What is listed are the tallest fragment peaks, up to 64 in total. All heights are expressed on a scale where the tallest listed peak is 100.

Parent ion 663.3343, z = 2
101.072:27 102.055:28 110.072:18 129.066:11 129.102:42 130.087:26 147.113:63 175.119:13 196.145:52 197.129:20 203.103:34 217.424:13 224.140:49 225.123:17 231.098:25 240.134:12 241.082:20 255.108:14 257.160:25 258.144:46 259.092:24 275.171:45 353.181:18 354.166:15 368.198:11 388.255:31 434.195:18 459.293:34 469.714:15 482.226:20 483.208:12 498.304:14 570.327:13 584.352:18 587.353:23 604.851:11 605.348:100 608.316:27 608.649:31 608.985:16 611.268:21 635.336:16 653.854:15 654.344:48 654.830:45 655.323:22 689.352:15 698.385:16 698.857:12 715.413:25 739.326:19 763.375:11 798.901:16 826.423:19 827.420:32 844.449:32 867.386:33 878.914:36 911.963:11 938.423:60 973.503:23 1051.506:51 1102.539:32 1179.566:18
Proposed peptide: (-17.03)-QQELEQQRQR [65%]
Precursor neutral mass: 1324.654 Da
Peak annotations: 867.39 is b7+, 827.42 is y6-NH3+, 102.06 is E immonium, 101.07 is Q immonium, 611.27 is b5+, 482.23 is b4+, 739.33 is b6+, 826.42 is y6-H2O+, 175.12 is y1+

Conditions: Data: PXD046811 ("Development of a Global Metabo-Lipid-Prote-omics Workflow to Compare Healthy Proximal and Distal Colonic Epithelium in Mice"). The sample was taken from Mus musculus. Sample conditions: genotype: wild type; health: healthy. Digested with trypsin. The instrument in this experiment was Q Exactive HF-X; ions were fragmented by HCD.